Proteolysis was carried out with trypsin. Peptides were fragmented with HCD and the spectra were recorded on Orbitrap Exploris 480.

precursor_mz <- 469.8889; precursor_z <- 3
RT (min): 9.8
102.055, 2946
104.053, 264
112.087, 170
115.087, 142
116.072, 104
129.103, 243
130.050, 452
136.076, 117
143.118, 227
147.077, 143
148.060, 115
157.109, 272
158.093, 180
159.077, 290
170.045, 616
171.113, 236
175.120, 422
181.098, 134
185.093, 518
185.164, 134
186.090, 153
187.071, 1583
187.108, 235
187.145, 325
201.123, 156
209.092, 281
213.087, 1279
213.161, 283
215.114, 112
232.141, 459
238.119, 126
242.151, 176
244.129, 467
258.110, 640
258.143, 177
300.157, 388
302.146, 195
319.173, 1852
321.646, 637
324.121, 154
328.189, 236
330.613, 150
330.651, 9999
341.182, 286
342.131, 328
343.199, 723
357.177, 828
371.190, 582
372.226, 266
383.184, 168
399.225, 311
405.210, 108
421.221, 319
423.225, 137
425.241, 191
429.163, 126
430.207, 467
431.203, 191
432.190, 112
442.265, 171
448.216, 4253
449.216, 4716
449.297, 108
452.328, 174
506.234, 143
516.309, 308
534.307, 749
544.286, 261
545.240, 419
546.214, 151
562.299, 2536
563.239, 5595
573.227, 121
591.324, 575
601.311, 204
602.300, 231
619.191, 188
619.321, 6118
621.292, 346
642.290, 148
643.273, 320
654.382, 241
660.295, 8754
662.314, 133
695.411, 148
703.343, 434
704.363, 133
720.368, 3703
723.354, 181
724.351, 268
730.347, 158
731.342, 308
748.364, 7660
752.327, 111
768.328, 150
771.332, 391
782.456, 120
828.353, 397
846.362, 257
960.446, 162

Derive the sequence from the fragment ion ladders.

With m/z 469.8889 and charge 3+, the precursor has a neutral mass of 1406.645 Da.

Series: y; read from: C-terminus; start: water plus a proton (19.018):
y1 175.120: +156.102 = R
y2 232.141: +57.021 = G
y3 319.173: +87.032 = S
y4 448.216: +129.043 = E
y5 563.239: +115.023 = D
y6 660.295: +97.056 = P
y? 846.362: +186.067 = a gap that fits W, or A + D, or E + G (order open)
Gap from the last y ion to MH+: 561.29 = an open gap

b series, N-terminal residue first, counted from a proton (1.007):
b? 449.216: +448.209 = an open gap
b? 562.299: +113.083 = L/I
b? 619.321: +57.022 = G
b? 748.364: +129.043 = E
b? 960.446: +212.082 = a gap that fits D + P (order open)

Partial sequence: <gap 448.209>LGEPDESGR. L = Leu or Ile.

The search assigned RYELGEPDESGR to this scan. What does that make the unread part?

- RYE: calculated 448.207, observed 448.209
Calculated mass 1406.643 Da; observed 1406.645 Da.

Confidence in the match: 99%
Peak labels: 102.055 = E immonium, 112.087 = R-17 immonium, 136.076 = Y immonium, 143.118 = internal LG-28, 157.109 = y(1)-18, 158.093 = y(1)-17, 159.077 = internal GE-28, 171.113 = internal LG, 175.120 = y(1), 185.093 = internal PD-28, 187.071 = internal GE, 213.087 = internal PD, 215.114 = y(2)-17, 232.141 = y(2), 300.157 = internal ELG, 302.146 = y(3)-17, 319.173 = y(3), 321.646 = y(6)-18(2+), 324.121 = internal EPD-18, 330.651 = y(6)(2+), 342.131 = internal EPD, 421.221 = a(3), 429.163 = internal PDES, 430.207 = y(4)-18, 431.203 = b(3)-18, 432.190 = b(3)-17, 448.216 = y(4), 449.216 = b(3), 534.307 = a(4), 544.286 = b(4)-18, 546.214 = y(5)-17, 562.299 = b(4), 563.239 = y(5), 591.324 = a(5), 601.311 = b(5)-18, 602.300 = b(5)-17, 619.321 = b(5), 642.290 = y(6)-18, 643.273 = y(6)-17, 660.295 = y(6), 720.368 = a(6), 730.347 = b(6)-18, 731.342 = b(6)-17, 748.364 = b(6), 771.332 = y(7)-18, 828.353 = y(8)-18, 846.362 = y(8), 960.446 = b(8)